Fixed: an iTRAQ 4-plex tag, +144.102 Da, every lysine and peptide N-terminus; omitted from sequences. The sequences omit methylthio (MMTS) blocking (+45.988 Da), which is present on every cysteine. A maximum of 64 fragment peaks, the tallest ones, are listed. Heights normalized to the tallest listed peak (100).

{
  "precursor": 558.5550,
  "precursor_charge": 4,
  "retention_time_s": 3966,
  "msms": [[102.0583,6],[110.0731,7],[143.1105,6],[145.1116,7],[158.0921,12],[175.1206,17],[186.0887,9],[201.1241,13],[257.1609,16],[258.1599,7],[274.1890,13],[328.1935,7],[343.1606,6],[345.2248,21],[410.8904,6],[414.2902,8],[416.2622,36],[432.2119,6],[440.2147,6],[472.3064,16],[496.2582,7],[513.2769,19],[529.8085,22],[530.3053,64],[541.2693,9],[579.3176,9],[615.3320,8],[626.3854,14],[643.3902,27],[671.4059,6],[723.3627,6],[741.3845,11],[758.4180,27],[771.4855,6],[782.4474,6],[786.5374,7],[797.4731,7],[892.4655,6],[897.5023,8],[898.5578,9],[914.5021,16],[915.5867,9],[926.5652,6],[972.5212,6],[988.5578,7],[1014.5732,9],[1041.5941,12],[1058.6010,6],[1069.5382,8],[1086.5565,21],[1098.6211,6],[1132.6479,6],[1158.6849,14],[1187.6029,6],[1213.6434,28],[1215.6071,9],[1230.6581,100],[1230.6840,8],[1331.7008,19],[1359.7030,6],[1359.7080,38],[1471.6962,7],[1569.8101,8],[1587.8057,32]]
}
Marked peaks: y1 at 175.1206; y2 at 274.1890; y3 at 345.2248; y4 at 416.2622; y5 at 530.3053; y6 at 643.3902; y7 at 758.4180; b2 at 414.2902; b5²⁺ at 472.3064; b6 at 1058.6010; b6²⁺ at 529.8085; b8 at 1230.6581; b8³⁺ at 410.8904; b9 at 1359.7080; b11 at 1587.8057; y1-NH3 at 158.0921; y2-NH3 at 257.1609; y3-NH3 at 328.1935; y5-NH3 at 513.2769; y7-NH3 at 741.3845; b5-NH3 at 926.5652; b6-NH3 at 1041.5941; b7-NH3 at 1098.6211; b8-NH3 at 1213.6434; b11-H2O at 1569.8101; internal NA at 186.0887; internal DLN at 343.1606
Best hit: LRKQEDGDEIDLNAAVR via the M+1 peak, probability 0.90
Formula: C88[13C]6H160N28[15N]2O32; Calculated monoisotopic mass: 2229.1957 Da; Cleavages seen: 12 of 16; Order not shown by the fragments: L1-R2, K3-E5, G7-D8

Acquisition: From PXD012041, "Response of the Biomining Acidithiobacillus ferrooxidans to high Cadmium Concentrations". Sample source (organism): Acidithiobacillus ferrooxidans ATCC 53993. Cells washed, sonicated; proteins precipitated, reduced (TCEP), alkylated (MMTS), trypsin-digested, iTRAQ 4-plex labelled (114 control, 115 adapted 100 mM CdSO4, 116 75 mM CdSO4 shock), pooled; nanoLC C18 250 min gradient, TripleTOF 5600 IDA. Recorded for this sample: strain: ATCC 53993; material: cells; itraq mix: control (114), adapted to 100 mM CdSO4 (115), 60 min shock in 75 mM CdSO4 (116). The proteins had been digested by trypsin. Instrument | TripleTOF 5600.